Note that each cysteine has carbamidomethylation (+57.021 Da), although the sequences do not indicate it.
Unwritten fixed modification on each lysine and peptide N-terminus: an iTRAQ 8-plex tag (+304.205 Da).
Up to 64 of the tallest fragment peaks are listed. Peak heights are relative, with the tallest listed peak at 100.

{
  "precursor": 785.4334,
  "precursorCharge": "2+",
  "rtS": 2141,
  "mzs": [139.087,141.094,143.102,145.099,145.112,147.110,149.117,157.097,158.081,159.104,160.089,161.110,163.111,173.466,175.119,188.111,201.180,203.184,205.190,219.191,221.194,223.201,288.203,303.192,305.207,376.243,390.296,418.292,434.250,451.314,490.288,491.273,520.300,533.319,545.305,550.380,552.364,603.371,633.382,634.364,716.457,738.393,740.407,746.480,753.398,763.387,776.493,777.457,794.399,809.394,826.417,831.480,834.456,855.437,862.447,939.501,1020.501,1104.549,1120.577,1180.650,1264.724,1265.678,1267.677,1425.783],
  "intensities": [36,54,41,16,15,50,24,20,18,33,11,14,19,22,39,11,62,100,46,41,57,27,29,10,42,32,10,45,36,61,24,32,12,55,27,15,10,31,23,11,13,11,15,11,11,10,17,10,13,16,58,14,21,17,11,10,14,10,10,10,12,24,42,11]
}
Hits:
  LDTCPEVK | probable
Monoisotopic mass: 1568.8694 Da | Error: -10.9 ppm | Backbone bonds with an ion: 6 of 7 | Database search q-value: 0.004 | Precursor neutral mass: 1568.852 Da | Termini: one end was not made by the enzyme | Order taken from the database: P5-E6
Fragment ions:
451.314  y1
533.319  b2
418.292  b1
550.380  y2
1020.501  b6
794.399  b4
634.364  b3
390.296  a1

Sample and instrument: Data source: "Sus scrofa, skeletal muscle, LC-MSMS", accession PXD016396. Source organism: Sus scrofa domesticus. Experimental condition: run type: fraction series; strain: Duroc x Landrace x Large White crossbred; material: longissimus dorsi skeletal muscle; multiplexed diets: control (1.31% lysine), lysine deficiency (0.83% lysine), lysine rescue, pooled reference; fraction: 8. Enzyme used for proteolysis: trypsin. Acquired on Orbitrap Fusion with HCD.